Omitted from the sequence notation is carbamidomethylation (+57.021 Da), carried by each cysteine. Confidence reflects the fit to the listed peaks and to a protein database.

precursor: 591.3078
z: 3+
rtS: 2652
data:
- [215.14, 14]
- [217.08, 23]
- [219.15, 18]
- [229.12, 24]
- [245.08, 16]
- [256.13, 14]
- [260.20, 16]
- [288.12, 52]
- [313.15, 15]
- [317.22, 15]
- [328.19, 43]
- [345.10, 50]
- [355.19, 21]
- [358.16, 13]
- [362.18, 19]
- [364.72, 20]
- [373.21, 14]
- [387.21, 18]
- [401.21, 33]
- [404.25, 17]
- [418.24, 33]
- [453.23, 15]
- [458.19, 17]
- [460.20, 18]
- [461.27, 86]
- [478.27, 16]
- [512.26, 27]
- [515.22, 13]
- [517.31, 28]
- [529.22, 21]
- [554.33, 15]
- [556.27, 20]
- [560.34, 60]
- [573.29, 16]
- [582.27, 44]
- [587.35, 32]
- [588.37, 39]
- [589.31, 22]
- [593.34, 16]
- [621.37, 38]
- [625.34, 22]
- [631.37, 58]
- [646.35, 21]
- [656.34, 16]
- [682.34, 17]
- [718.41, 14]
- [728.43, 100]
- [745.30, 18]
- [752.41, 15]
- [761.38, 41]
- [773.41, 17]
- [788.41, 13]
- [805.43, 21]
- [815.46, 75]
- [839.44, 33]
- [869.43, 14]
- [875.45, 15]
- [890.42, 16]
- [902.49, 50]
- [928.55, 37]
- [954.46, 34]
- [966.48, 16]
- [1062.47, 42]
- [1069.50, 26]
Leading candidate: SEAIDNDVISPAVGSGIK, probability 0.99
Precursor mass error: +0.9 ppm
Matched intensity: 42%
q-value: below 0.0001
Neutral mass: 1770.902 Da
Peak labels: b2+ (217.08); int SPA (256.13); y2+ (260.20); b3+ (288.12); y3+ (317.22); int DVI (328.19); int DND (345.10); int SPAV (355.19); y8++ (364.72); b4+ (401.21); y4+ (404.25); y5+ (461.27); y6+ (560.34); y7+ (631.37); y8+ (728.43); b7+ (745.30); y9+ (815.46); y10+ (928.55)
Looks chimeric with: LDDSMYLVAR, 2+, precursor 591.79. Ions: b2+ (229.12); y5+ (621.37); y6+ (752.41); y7+ (839.44); y9+ (1069.50)

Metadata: The biological source of the sample is Arabidopsis thaliana. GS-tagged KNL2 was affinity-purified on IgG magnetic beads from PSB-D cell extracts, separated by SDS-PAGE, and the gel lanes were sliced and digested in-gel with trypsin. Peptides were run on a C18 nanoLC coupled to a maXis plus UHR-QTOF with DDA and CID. Protease used: trypsin. MS instrument: maXis.